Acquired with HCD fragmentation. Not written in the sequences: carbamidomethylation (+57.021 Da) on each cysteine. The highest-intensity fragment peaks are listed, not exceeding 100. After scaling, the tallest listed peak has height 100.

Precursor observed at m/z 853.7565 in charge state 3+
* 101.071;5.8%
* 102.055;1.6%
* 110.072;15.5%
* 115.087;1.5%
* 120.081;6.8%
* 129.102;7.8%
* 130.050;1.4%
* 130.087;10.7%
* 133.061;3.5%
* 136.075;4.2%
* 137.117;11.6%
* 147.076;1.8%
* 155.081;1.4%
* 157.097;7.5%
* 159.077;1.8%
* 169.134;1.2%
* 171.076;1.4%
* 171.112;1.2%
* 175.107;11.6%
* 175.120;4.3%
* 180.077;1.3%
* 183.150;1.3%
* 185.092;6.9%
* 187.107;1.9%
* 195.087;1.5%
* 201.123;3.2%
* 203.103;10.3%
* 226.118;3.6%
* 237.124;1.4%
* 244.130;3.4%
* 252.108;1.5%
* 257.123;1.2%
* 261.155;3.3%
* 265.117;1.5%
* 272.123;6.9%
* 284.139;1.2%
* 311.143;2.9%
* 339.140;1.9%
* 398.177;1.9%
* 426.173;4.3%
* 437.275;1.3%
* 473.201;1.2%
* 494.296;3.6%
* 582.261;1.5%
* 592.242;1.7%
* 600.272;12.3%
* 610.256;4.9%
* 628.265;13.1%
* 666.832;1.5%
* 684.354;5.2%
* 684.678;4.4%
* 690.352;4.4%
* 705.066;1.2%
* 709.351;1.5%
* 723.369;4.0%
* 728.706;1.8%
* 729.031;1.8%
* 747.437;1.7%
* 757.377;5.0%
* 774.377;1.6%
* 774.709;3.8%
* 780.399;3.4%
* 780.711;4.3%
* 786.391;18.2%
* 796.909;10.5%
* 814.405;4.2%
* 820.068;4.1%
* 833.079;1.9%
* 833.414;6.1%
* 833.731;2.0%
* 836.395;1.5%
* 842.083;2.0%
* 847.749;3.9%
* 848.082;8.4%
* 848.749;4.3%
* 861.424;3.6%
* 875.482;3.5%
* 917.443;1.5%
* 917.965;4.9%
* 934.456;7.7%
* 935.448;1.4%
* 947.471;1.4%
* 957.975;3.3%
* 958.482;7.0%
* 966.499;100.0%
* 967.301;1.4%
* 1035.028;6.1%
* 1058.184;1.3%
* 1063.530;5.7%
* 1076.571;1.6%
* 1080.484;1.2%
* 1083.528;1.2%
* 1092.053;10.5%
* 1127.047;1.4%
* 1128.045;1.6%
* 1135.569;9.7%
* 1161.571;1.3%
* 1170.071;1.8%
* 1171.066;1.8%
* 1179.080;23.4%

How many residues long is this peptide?
It contains 22 residues.

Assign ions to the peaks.
- 966.499: y15++
- 1179.080: y20++
- 786.391: y20+++
- 110.072: H immonium
- 628.265: b7+
- 600.272: a7+
- 175.107: a2+
- 796.909: y12++
- 1092.053: y18++
- 203.103: b2+
- 1135.569: y19++
- 848.082: precursor-NH3+++
- 934.456: y7+
- 958.482: y15-NH3++ iso1
- 185.092: b2-H2O+
- 272.123: b3-H2O+
- 120.081: F immonium
- 1035.028: y16++
- 101.071: Q immonium
- 1063.530: b19++
- 757.377: y19+++
- 917.965: y14++
- 610.256: b7-H2O+
- 175.120: y1+
- 820.068: y21+++
- 723.369: y11++
- 847.749: precursor-H2O+++
- 861.424: y13++
- 226.118: internal-QP
- 957.975: y15-NH3++
- 339.140: internal-SGGH
- 1170.071: y20-H2O++
- 102.055: E immonium
- 709.351: y5+
- 666.832: y10++
- 917.443: y7-NH3+
- 195.087: internal-GH
- 252.108: internal-GGH
- 1127.047: y19-NH3++
- 473.201: b6-H2O+
- 257.123: internal-QQ
- 1083.528: y18-NH3++

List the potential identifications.
TTSSGGHPLEFLRNQPQFQQMR (confidence 99%)